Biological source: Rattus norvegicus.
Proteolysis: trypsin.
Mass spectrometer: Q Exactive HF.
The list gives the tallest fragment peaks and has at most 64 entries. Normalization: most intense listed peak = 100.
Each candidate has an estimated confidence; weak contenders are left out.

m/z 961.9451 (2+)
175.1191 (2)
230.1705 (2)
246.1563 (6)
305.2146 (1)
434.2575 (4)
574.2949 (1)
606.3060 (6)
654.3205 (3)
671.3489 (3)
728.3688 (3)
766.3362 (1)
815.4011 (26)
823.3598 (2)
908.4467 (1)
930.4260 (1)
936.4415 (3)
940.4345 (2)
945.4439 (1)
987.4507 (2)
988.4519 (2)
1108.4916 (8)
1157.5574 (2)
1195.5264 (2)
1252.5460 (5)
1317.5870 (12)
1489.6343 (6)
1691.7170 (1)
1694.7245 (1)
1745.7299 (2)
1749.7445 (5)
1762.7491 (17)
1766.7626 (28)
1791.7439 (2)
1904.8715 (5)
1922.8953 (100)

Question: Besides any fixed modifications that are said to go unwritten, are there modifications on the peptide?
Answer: Yes, as follows: a TMTpro tag on the N-terminus and carbamidomethylation on C4.

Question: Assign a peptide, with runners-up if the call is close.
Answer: [+304.2071]-EGDC[+57.0215]GLGDSGPPGTSGR
Estimated probability: 0.99

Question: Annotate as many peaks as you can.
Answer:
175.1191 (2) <y1>
230.1705 (2) <unknown>
246.1563 (6) <unknown>
305.2146 (1) <tag ion>
434.2575 (4) <b1>
574.2949 (1) <y6>
606.3060 (6) <b3>
654.3205 (3) <y7-NH3>
671.3489 (3) <y7>
728.3688 (3) <y8>
766.3362 (1) <b4>
815.4011 (26) <y9>
823.3598 (2) <b5>
908.4467 (1) <a6>
930.4260 (1) <y10>
936.4415 (3) <b6>
940.4345 (2) <unknown>
945.4439 (1) <unknown>
987.4507 (2) <y11>
988.4519 (2) <y11 iso1>
1108.4916 (8) <b8>
1157.5574 (2) <y13>
1195.5264 (2) <b9>
1252.5460 (5) <b10>
1317.5870 (12) <y14>
1489.6343 (6) <y16>
1691.7170 (1) <unknown>
1694.7245 (1) <unknown>
1745.7299 (2) <unknown>
1749.7445 (5) <unknown>
1762.7491 (17) <unknown>
1766.7626 (28) <unknown>
1791.7439 (2) <unknown>
1904.8715 (5) <unknown>
1922.8953 (100) <parent>

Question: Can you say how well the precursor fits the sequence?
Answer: The m/z should be 961.9453 in theory, so the error is -0.2 ppm.

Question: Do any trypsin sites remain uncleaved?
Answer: None.

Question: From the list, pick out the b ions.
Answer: b1, b3, b4, b5, b6, b8, b9 and b10.